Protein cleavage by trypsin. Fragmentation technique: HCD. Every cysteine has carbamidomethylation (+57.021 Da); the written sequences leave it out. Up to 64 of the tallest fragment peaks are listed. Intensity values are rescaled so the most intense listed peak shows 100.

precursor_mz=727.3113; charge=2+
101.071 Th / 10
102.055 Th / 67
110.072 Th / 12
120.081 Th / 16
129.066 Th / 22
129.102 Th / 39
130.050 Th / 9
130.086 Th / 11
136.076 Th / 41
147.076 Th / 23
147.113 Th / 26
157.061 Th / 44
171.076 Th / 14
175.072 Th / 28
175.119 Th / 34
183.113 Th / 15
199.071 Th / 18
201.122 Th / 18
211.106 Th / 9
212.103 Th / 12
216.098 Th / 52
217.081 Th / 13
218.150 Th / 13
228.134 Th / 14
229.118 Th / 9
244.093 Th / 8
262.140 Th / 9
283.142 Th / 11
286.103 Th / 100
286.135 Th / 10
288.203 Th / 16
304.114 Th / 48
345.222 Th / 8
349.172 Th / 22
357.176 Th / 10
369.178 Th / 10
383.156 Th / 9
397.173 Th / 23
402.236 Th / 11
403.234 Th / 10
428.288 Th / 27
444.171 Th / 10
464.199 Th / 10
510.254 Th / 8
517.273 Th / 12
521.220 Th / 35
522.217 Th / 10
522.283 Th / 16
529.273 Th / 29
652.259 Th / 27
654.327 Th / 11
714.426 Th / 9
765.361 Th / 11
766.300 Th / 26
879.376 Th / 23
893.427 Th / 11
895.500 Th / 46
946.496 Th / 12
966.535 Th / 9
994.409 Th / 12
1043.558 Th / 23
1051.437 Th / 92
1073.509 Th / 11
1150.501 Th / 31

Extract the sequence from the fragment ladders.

A neutral mass of 1452.608 Da follows from the precursor at m/z 727.3113 with charge 2+.

Here is the y series, read from the C-terminus and starting from water plus a proton (19.018):
y1 147.113: +128.095 = K
y2 262.140: +115.027 = D
y3 349.172: +87.032 = S
y4 464.199: +115.027 = D
y5 521.220: +57.021 = G
y6 652.259: +131.039 = M
y7 766.300: +114.041 = N
y8 879.376: +113.076 = L/I
y9 994.409: +115.033 = D
y10 1051.437: +57.028 = G
y11 1150.501: +99.064 = V
The whole peptide (MH+) lies 303.11 above the last y ion, matching a stretch that the mass alone does not identify

In the b series, reading runs from the N-terminus and begins at a proton (1.007):
b2 175.072: +174.065 = perhaps S + S
b3 304.114: +129.042 = E

These steps get as far as [174.065]EVGDLNMGDSDK, leaving the gaps open. Each L may be isoleucine.

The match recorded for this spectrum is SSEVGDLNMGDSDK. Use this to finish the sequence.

Gap 174.065 -> SS (174.064)
Its calculated mass is 1452.604 Da, and the precursor gives 1452.608.

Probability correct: 99%
Assignments:
b3-H2O 286.103
y10 1051.437
imm(E) 102.055
b3 304.114
b2-H2O 157.061
y1-H2O 129.102
y5 521.220
y11 1150.501
b2 175.072
y6 652.259
y1 147.113
y7 766.300
a2 147.076
y8 879.376
y3 349.172
int. EV-CO 201.122
int. SE-H2O 199.071
int. LN 228.134
int. SE 217.081
y9 994.409
y1-NH3 130.086
y4 464.199
int. EV 229.118
y2 262.140
int. EV-H2O 211.106